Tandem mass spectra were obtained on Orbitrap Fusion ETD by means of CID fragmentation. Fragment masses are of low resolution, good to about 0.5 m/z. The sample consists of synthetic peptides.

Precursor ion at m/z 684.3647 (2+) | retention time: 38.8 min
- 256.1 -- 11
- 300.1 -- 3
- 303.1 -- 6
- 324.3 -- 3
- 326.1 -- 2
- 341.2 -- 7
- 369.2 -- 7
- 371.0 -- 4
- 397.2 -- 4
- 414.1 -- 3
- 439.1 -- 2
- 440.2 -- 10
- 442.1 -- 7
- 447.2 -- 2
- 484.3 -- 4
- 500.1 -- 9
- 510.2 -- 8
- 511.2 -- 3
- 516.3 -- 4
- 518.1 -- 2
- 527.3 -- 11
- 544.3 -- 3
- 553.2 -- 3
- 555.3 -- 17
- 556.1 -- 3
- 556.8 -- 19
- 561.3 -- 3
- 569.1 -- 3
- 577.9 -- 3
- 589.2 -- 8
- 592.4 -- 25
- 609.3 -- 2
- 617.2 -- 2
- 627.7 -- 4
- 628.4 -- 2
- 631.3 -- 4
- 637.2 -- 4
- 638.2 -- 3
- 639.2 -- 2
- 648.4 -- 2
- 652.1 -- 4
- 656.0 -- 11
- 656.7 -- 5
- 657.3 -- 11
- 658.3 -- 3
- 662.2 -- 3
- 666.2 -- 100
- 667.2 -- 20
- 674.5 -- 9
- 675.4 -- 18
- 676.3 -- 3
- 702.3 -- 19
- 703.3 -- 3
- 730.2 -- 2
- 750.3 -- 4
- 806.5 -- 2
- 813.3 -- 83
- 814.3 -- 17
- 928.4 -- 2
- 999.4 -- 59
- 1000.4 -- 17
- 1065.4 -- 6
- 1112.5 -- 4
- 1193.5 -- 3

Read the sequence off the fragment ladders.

A neutral mass of 1366.715 Da follows from the precursor at m/z 684.3647 with charge 2+.

y ladder, read from the C-terminal end, beginning with water plus a proton (19.018):
y2 303.1: +284.1 = possibly F + H, or H + M(+15.99), or K/Q + R
y3 440.2: +137.1 = H
y4 569.1: +128.9 = E
y5 666.2: +97.1 = P
y6 813.3: +147.1 = F
y7 999.4: +186.1 = W
y8 1112.5: +113.1 = L/I
From the final y ion to the whole peptide (MH+): 255.2 = possibly R + V

b series, N-terminal residue first, counted from a proton (1.007):
b 256.1: +255.1 = possibly R + V
b 369.2: +113.1 = L/I
b 555.3: +186.1 = W
b 702.3: +147.0 = F
b 928.4: +226.1 = possibly E + P, or L/I + L/I
b 1065.4: +137.0 = H
b 1193.5: +128.1 = K/Q
From the last b ion to the whole peptide (MH+ - H2O): 156.2 = R

Together the steps give <255.1>LWFPEH(K/Q)R, with each open stretch written as its mass. Each L may be isoleucine.

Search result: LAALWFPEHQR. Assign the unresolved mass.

255.1 = LAA (calculated 255.158)
The peptide's calculated mass is 1366.715 Da.

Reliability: confident, 99%
Explained peaks: 303.1 (y2) | 440.2 (y3) | 569.1 (y4) | 666.2 (y5) | 813.3 (y6) | 999.4 (y7) | 500.1 (y7++) | 1112.5 (y8) | 556.8 (y8++) | 592.4 (y9++) | 256.1 (b3) | 369.2 (b4) | 555.3 (b5) | 702.3 (b6) | 928.4 (b8) | 1065.4 (b9) | 1193.5 (b10) | 341.2 (a4) | 527.3 (a5) | 675.4 (prec-H2O++) | 556.1 (b5 isotope) | 667.2 (y5 isotope) | 703.3 (b6 isotope) | 814.3 (y6 isotope) | 1000.4 (y7 isotope)